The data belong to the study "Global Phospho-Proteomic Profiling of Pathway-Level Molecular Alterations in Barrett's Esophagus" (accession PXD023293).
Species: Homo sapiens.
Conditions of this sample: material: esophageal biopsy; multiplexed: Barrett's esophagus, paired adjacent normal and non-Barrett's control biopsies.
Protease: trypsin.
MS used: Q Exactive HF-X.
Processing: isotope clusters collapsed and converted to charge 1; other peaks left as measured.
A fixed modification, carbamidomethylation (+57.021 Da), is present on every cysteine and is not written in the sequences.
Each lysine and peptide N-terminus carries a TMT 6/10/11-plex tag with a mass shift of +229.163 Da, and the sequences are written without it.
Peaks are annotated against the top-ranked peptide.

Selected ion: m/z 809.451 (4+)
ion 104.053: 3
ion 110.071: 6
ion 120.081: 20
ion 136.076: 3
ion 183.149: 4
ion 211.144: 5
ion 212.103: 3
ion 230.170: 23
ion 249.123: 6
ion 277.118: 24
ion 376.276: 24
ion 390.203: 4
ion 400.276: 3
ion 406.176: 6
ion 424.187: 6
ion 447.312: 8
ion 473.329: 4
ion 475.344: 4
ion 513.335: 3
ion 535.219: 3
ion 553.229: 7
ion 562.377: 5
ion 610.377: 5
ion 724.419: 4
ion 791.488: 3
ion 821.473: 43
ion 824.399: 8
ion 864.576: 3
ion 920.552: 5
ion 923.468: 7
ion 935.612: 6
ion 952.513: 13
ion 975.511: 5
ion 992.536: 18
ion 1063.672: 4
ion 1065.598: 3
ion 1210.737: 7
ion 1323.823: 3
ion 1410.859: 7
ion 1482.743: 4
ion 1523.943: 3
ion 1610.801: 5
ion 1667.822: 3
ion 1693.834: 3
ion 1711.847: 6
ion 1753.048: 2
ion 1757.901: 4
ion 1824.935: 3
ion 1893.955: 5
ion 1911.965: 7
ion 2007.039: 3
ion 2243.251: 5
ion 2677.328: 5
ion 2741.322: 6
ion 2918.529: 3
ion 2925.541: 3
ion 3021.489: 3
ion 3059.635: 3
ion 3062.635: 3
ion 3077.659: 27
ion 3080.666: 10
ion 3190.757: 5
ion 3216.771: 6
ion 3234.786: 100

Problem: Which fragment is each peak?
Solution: 376.276 -> y1, 864.576 -> y3, 935.612 -> y4, 1063.672 -> y5, 1210.737 -> y6, 1323.823 -> y7, 1410.859 -> y8, 1523.943 -> y9, 1753.048 -> y11, 2243.251 -> y15, 400.276 -> b2, 992.536 -> b7, 1482.743 -> b11, 1610.801 -> b12, 1711.847 -> b13, 1824.935 -> b14, 1911.965 -> b15, 975.511 -> b7-NH3, 1693.834 -> b13-H2O, 1893.955 -> b15-H2O, 2007.039 -> b16-H2O, 473.329 -> a3, 3234.786 -> precursor, 104.053 -> imm. M, 120.081 -> imm. F, 136.076 -> imm. Y, 230.170 -> intact tag

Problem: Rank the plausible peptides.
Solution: AVTGYRDPYTEQTISLFQAMKK
Est. probability: 0.99

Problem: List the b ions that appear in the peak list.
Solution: b2, b7, b11, b12, b13, b14 and b15.

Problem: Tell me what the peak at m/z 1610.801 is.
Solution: At m/z 1610.801: b12, corresponding to the first 12 residues (AVTGYRDPYTEQ), charge 1+.